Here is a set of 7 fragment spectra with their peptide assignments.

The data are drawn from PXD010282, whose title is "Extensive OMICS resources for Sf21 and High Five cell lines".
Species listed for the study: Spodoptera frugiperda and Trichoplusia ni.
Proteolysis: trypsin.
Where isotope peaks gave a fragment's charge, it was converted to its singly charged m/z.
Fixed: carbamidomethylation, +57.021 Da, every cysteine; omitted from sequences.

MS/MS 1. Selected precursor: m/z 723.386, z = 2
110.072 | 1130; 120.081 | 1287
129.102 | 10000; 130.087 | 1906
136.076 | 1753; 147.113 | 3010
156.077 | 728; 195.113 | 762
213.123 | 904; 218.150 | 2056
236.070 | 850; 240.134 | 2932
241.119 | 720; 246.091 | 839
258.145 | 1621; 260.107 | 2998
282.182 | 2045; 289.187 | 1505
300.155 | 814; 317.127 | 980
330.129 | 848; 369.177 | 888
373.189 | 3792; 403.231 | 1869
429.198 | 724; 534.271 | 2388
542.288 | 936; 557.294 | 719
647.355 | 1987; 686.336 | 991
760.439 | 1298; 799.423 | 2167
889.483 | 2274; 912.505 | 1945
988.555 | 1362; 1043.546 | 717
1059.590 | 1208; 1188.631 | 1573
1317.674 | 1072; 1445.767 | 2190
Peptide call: KEEAVEIIMNAAK
Confidence in the match: 0.99
Other candidates: nothing close
Peak annotations:
mz,ion
129.102,y1-H2O
147.113,y1
240.134,b2-H2O
534.271,y5
889.483,y8
1445.767,parent
799.423,b7
218.150,y2
647.355,y6
912.505,b8
130.087,y1-NH3
403.231,y4
258.145,b2
1188.631,y11
289.187,y3
988.555,y9
760.439,y7
1059.590,y10
1317.674,y12
686.336,b6
317.127,internal MNA
369.177,b3-H2O
330.129,internal EEA
246.091,internal MN
300.155,internal EAV
429.198,internal EEAV
241.119,b2-NH3
557.294,b5
1043.546,b9

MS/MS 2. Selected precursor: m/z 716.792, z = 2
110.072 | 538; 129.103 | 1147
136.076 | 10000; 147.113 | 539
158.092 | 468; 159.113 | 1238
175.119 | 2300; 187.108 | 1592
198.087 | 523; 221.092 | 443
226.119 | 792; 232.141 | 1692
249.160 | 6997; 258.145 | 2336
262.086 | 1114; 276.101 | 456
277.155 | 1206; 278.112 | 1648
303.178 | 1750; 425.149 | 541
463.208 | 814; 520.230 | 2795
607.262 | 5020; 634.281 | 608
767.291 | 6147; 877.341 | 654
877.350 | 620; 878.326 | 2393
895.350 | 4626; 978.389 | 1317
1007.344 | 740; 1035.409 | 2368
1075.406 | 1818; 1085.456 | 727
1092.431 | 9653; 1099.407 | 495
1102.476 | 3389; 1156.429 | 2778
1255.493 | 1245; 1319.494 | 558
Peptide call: LYGGM[Oxidation]QCSGCGAR
Confidence in the match: 0.99
Other candidates: nothing close
Peak annotations:
mz,ion
136.076,Y immonium
1092.431,y11-CH4SO
249.160,a2
767.291,y7
607.262,y6
895.350,y8
520.230,y5
1156.429,y11
878.326,y8-NH3
1035.409,y10-CH4SO
175.119,y1
303.178,y3
278.112,internal YGG
978.389,y9-CH4SO
1255.493,y12-CH4SO
277.155,b2
262.086,internal GGM[Oxidation]
463.208,y4
877.341,y8-H2O
1319.494,y12
425.149,internal YGGM[Oxidation]
1099.407,y10
158.092,y1-NH3
276.101,internal M[Oxidation]Q
221.092,internal YG

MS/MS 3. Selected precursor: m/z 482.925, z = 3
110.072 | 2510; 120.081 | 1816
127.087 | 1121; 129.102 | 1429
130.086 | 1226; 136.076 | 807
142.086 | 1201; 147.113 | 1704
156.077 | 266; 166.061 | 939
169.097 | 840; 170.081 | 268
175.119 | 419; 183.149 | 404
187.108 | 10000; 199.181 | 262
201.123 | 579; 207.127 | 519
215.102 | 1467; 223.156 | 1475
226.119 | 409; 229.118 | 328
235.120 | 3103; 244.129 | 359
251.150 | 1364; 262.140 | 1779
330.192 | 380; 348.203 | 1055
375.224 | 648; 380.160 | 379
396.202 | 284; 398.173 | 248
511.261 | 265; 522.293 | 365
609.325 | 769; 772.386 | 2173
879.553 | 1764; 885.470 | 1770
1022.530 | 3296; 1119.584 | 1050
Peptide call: DVLPHIYSFLDK
Confidence in the match: 0.99
Other candidates: nothing close
Peak annotations:
mz,ion
187.108,a2
1022.530,y8
235.120,internal PH
110.072,H immonium
772.386,y6
120.081,F immonium
262.140,y2
885.470,y7
147.113,y1
223.156,internal HI-CO
215.102,b2
129.102,y1-H2O
251.150,internal HI
130.086,y1-NH3
348.203,internal LPH
1119.584,y9
136.076,Y immonium
609.325,y5
375.224,y3
201.123,internal LD-CO
380.160,internal YSF-H2O
522.293,y4
244.129,y2-H2O
229.118,internal LD
398.173,internal YSF

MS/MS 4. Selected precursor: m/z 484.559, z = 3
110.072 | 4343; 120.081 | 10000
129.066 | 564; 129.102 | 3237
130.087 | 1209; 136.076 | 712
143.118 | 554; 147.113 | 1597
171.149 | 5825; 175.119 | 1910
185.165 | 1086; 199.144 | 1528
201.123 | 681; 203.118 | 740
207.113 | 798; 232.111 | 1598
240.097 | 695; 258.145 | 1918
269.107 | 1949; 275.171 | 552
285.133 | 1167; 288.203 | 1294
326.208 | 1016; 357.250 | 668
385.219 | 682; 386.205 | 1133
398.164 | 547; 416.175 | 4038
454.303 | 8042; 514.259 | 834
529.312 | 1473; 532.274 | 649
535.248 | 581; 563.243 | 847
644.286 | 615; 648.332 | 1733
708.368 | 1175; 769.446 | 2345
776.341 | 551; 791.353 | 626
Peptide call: FMHFLDEEQQK
Confidence in the match: 0.99
Other candidates: nothing close
Peak annotations:
mz,ion
120.081,F immonium
110.072,H immonium
416.175,b3
129.102,y1-H2O
269.107,internal MH
258.145,y2-NH3
147.113,y1
130.087,y1-NH3
285.133,internal HF
386.205,y3-NH3
563.243,b4
514.259,y4-H2O
385.219,y3-H2O
532.274,y4
791.353,b6
644.286,y5-NH3
535.248,a4
275.171,y2
776.341,y6
398.164,b3-H2O

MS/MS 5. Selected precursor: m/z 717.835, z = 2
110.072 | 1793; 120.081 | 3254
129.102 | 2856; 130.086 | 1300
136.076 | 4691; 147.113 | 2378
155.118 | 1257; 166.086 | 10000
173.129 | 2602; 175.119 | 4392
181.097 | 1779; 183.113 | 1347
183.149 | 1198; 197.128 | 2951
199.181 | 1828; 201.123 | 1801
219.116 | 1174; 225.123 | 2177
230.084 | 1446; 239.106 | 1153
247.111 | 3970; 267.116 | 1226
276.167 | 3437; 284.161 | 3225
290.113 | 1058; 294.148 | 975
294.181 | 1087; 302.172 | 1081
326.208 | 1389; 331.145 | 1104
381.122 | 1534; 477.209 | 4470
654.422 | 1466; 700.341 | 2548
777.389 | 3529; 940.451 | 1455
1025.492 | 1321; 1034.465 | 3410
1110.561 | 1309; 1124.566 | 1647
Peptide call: VM[Oxidation]VNYLEM[Oxidation]EFK
Confidence in the match: 0.90
Other candidates: nothing close
Peak annotations:
mz,ion
136.076,Y immonium
247.111,b2
120.081,F immonium
129.102,y1-H2O
147.113,y1
1124.566,y9-CH4SO
183.113,b2-CH4SO
1025.492,y8-CH4SO
130.086,y1-NH3
219.116,a2
294.181,y2

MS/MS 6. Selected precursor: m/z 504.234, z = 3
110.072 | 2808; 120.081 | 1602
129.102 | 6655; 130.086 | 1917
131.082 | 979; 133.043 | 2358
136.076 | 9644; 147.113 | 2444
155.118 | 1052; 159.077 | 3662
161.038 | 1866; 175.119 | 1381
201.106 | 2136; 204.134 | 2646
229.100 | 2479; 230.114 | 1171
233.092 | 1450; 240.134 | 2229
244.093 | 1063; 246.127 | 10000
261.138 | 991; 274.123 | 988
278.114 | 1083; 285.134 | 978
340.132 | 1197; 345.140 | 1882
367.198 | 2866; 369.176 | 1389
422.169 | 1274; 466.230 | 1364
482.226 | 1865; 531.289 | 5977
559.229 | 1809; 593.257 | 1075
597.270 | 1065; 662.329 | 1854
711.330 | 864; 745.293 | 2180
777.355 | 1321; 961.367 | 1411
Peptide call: EKEPMANTQDYGK
Confidence in the match: 0.90
Other candidates: nothing close
Peak annotations:
mz,ion
136.076,Y immonium
129.102,y1-H2O
367.198,y3
204.134,y2
147.113,y1
240.134,b2-H2O
130.086,y1-NH3
345.140,internal TQD
482.226,y4
369.176,b3-H2O
466.230,b4-H2O
593.257,y5-NH3
597.270,b5-H2O
711.330,y6

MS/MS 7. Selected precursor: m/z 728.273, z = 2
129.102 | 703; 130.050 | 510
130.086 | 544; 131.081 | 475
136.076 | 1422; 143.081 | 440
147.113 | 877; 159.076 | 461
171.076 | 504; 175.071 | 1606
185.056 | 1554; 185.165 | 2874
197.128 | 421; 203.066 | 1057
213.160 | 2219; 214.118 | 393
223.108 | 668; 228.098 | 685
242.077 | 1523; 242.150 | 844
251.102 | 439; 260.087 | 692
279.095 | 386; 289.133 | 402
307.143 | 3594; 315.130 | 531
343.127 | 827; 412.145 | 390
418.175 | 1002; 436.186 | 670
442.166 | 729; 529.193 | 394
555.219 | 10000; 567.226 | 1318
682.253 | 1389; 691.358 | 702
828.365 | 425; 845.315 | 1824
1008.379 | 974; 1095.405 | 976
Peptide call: DSGTSYYDMECK
Confidence in the match: 0.99
Other candidates: nothing close
Peak annotations:
mz,ion
307.143,y2
845.315,y6
175.071,a2
185.056,b2-H2O
242.077,b3-H2O
136.076,Y immonium
682.253,y5
567.226,y4
203.066,b2
418.175,y3-H2O
1095.405,y8
1008.379,y7
147.113,y1
343.127,b4-H2O
129.102,y1-H2O
260.087,b3
436.186,y3
223.108,internal SY-CO
130.086,y1-NH3
131.081,internal GT-CO
159.076,internal GT
251.102,internal SY
289.133,y2-H2O
529.193,internal SYYD
279.095,internal YD